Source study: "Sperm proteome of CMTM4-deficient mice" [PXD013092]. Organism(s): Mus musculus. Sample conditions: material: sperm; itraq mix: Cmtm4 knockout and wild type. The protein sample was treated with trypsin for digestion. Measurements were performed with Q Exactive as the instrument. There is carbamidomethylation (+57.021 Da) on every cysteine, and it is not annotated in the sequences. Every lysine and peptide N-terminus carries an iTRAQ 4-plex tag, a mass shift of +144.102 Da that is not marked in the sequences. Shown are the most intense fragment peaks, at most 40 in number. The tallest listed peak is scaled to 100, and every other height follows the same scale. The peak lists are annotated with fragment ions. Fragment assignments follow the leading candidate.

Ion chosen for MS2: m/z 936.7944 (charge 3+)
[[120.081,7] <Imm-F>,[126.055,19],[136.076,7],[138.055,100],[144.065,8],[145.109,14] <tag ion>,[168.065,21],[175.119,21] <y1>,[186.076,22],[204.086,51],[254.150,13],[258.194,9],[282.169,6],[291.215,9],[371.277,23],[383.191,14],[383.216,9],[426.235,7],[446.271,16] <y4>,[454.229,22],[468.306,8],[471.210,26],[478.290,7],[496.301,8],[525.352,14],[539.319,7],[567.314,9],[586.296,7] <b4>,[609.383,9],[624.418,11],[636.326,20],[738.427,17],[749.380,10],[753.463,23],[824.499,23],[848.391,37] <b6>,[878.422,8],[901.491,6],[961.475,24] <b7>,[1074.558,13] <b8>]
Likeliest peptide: NTPEFDILVIGGGATGCGCALDAVTR
Assignment confidence: 60%